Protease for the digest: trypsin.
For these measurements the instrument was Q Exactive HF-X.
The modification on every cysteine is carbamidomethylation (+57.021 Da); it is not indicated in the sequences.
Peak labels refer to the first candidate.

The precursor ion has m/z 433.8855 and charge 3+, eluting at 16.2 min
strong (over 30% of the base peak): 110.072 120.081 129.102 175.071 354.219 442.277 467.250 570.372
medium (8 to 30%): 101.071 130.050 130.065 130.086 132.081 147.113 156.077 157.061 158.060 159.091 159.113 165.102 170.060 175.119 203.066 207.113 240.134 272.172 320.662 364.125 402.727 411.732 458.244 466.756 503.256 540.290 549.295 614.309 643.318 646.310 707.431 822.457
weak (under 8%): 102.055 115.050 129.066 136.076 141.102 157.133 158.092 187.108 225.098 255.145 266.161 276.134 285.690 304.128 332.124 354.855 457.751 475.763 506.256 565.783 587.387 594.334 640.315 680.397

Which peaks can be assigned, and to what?
101.071	Imm-Q
110.072	Imm-H
120.081	Imm-F
158.092	y1-17
175.071	a2
175.119	y1
203.066	b2
255.145	y2-17
266.161	HK internal
272.172	y2
276.134	FQ internal
285.690	y5^2+
332.124	b3-18
354.219	y6^2+
402.727	y7-18^2+
411.732	y7^2+
442.277	y4
466.756	y8-18^2+
467.250	y8-17^2+
475.763	y8^2+
540.290	y9-18^2+
549.295	y9^2+
570.372	y5
707.431	y6
822.457	y7

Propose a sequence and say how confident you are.
DSFQDHKGLPR [0.99]

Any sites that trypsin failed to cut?
Total missed: 1 (after K7).